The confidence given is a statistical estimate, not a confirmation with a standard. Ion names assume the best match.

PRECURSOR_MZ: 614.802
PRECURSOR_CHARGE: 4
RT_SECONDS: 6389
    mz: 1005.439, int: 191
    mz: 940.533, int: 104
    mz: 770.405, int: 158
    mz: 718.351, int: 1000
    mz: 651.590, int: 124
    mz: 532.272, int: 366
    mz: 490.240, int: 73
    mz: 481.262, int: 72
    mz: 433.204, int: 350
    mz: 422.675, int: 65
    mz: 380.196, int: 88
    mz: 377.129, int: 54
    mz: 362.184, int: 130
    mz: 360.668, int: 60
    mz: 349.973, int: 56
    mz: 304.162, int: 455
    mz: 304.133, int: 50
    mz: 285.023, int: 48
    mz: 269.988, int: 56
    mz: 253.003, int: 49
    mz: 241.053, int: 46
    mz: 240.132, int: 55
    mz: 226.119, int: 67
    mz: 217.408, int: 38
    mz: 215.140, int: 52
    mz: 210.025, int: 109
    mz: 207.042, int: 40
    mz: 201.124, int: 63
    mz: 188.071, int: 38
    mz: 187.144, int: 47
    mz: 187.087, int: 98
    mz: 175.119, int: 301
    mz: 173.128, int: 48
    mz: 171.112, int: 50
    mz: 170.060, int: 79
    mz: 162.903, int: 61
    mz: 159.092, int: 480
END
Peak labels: y1 +R at 175.119, y2 +E at 304.162, y3 +E at 433.204, y4 +V at 532.272, y5 +W at 718.351, b3 +EIH at 380.196, b3-H2O at 362.184, b4-H2O at 490.240, a2 at 215.140, imm. W at 159.092
Peptide matches:
1) EIHQFNRDVEDEILWVEER (prob. 90%)
Modifications: none
Chemical formula: C108H162N30O36
Calculated monoisotopic mass: 2455.1768 Da
Backbone bonds with an ion: 6 of 18
Neutral mass: 2455.179 Da
Stretches of unproven order: E1-H3, Q4-L14

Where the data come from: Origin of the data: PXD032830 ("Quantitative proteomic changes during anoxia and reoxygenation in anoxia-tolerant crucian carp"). Tissue lysis, acetone precipitation, reduction and alkylation, trypsin digestion, ZipTip C18 cleanup; nano-LC on a 50 cm PepMap C18 column with a Q Exactive, data-dependent top-10 HCD, label-free quantification. Sample details: organism: Carassius carassius. The digesting enzyme was trypsin. MS instrument: Q Exactive.